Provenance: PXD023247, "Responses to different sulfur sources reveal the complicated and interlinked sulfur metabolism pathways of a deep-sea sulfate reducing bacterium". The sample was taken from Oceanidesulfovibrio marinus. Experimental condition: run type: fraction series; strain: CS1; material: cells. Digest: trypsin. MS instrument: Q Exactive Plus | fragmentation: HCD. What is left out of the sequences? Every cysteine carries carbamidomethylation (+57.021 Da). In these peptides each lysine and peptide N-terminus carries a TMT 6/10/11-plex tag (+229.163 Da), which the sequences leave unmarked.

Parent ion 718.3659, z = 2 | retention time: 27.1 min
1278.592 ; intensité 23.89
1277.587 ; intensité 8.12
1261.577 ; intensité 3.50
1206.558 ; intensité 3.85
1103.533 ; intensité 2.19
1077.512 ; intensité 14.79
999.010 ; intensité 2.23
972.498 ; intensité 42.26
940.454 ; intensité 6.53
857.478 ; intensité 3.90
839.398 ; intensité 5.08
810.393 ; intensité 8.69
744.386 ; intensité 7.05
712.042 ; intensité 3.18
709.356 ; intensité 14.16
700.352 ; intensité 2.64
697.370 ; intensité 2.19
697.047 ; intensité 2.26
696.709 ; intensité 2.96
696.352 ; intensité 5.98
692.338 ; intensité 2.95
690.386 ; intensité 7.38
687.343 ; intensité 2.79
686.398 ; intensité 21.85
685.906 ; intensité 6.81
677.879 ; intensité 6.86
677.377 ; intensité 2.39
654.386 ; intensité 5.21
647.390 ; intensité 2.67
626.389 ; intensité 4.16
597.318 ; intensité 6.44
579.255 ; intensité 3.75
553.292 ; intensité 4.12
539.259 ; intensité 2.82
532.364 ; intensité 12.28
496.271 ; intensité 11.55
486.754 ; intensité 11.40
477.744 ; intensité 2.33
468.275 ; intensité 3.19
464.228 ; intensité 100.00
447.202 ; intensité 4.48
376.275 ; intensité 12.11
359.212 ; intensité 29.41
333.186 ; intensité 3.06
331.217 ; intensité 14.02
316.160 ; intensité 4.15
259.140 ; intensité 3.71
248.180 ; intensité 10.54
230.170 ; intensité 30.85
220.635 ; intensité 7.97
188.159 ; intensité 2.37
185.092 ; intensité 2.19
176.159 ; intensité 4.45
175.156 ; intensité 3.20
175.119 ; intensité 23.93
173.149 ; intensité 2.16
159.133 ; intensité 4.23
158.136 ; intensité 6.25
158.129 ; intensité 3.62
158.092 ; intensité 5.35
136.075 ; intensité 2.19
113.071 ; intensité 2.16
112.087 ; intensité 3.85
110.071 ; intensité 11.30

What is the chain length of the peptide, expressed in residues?
10 residues long.

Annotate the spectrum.
immonium H 110.071, immonium R-NH3 112.087, y1-NH3 158.092, y1 175.119, tag ion 230.170, y2-NH3 259.140, y3-NH3 316.160, a1 331.217, y3 333.186, b1 359.212, y4-NH3 447.202, y4 464.228, a2 468.275, b6-H2O++ 477.744, b6++ 486.754, b2 496.271, y9++ 539.259, y5 579.255, b3 597.318, y6 692.338, precursor-H2O++ 709.356, b4 744.386, b5 857.478, y8 940.454, b6 972.498, y9 1077.512, b7 1103.533

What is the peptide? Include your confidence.
EHTFLDMGTR
Chance of being right: 0.99

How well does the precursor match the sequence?
Compared with the calculated m/z (718.3637), the error amounts to +3.1 ppm.

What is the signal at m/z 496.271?
At m/z 496.271: b2, corresponding to the first 2 residues (EH), charge 1+.